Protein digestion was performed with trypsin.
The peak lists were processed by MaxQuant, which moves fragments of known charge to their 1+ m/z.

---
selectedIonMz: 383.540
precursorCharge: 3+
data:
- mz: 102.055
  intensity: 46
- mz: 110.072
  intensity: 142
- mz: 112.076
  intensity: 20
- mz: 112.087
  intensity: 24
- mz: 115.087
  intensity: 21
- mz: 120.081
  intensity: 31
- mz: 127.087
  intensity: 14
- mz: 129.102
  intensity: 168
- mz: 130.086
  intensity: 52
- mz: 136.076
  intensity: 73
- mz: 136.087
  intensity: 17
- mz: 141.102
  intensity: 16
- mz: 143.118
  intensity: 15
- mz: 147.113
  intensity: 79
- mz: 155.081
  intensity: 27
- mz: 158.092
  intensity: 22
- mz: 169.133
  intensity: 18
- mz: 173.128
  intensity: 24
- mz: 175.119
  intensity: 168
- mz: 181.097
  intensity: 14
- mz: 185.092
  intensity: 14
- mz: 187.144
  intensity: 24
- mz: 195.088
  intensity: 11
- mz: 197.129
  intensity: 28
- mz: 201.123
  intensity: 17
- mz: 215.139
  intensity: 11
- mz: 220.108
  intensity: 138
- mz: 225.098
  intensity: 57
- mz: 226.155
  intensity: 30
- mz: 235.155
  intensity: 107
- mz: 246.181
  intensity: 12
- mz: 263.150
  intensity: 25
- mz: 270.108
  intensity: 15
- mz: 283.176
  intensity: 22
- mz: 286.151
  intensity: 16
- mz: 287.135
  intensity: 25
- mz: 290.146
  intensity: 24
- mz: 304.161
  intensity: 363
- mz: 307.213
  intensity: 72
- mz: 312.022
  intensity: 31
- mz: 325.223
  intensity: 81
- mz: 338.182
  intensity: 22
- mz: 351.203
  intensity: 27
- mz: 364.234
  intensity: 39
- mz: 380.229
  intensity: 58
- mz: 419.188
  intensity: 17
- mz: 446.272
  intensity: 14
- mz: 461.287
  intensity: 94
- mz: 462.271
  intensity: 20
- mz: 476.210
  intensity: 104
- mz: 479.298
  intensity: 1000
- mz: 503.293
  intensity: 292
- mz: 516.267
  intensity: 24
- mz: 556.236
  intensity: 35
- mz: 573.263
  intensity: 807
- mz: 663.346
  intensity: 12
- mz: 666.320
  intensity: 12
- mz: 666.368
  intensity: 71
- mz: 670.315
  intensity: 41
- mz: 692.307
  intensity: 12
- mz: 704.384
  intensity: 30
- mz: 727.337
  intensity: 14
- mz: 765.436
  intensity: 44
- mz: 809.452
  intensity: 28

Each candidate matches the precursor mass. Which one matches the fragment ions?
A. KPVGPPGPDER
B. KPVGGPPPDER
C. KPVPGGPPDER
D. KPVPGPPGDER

Final answer: D, KPVPGPPGDER.

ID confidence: almost certain, 99%
Peak identities: 479.298 (b5) | 573.263 (y5) | 304.161 (y2) | 175.119 (y1) | 476.210 (y4) | 461.287 (b5-H2O) | 325.223 (b3) | 307.213 (b3-H2O) | 102.055 (immonium E) | 670.315 (y6) | 556.236 (y5-NH3) | 226.155 (b2) | 197.129 (internal PV) | 155.081 (internal PG) | 351.203 (internal PVPG) | 287.135 (y5²⁺) | 112.087 (immonium R-NH3) | 158.092 (y1-NH3) | 462.271 (b5-NH3) | 169.133 (internal PV-CO) | 419.188 (y3) | 286.151 (y2-H2O) | 270.108 (internal PGD) | 127.087 (internal PG-CO) | 727.337 (y7)